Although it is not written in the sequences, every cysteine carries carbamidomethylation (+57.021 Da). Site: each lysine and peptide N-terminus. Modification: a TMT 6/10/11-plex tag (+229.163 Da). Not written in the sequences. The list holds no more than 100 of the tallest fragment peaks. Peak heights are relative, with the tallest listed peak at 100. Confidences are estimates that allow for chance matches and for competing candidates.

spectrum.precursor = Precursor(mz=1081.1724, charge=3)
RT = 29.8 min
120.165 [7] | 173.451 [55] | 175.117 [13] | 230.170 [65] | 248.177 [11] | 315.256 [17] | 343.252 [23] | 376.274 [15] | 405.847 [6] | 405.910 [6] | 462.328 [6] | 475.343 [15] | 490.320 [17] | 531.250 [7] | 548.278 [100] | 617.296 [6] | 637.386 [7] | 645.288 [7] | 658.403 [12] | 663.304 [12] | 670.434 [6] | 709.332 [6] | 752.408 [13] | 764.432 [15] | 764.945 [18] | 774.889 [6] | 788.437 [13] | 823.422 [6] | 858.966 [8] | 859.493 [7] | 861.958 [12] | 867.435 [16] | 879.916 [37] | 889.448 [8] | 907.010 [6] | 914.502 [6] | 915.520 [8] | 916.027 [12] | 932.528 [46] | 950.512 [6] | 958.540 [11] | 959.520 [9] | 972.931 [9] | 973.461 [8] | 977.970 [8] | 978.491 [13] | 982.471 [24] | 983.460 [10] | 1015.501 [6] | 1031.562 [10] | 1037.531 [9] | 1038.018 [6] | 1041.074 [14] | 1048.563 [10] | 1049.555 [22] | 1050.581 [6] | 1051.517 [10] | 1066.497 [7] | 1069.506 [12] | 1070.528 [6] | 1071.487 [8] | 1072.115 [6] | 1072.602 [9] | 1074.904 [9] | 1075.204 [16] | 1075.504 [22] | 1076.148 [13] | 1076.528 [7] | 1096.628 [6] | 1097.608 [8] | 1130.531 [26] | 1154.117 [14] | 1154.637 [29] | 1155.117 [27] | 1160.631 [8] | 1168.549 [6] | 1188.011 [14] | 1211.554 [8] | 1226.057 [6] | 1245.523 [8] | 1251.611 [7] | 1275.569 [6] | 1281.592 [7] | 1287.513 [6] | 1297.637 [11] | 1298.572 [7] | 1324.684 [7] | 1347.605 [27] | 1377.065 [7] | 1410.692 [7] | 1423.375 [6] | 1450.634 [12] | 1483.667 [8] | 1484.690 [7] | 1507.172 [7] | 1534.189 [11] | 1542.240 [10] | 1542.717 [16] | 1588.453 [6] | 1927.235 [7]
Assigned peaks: y1 175.117 | y6 548.278 | y7 663.304 | y12 1287.513 | y14++ 879.916 | y16++ 972.931 | y19++ 1130.531 | y20++ 1188.011 | y21++ 1245.523 | b1 343.252 | b2 490.320 | b3 637.386 | b4 752.408 | b5 867.435 | b6 982.471 | b7 1069.506 | b8 1168.549 | b9 1297.637 | b11 1483.667 | b13++ 977.970 | b14++ 1051.517 | b19++ 1347.605 | b24++ 1534.189 | y6-NH3 531.250 | y7-H2O 645.288 | b18-NH3++ 1281.592 | a1 315.256 | a2 462.328 | precursor-NH3+++ 1075.504 | intact tag 230.170
Candidate peptides: {"LFFDDDSVEADNKFSCETN(deam)GGSTAR": 0.99}
Cleavages seen: 15 of 24
Precursor neutral mass: 3240.495 Da

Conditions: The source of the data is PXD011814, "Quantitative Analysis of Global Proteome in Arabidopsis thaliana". Sample source (organism): Arabidopsis thaliana. The sample: material: seedling. Proteolysis was carried out with trypsin. Precursors were fragmented using HCD; instrument: Q Exactive.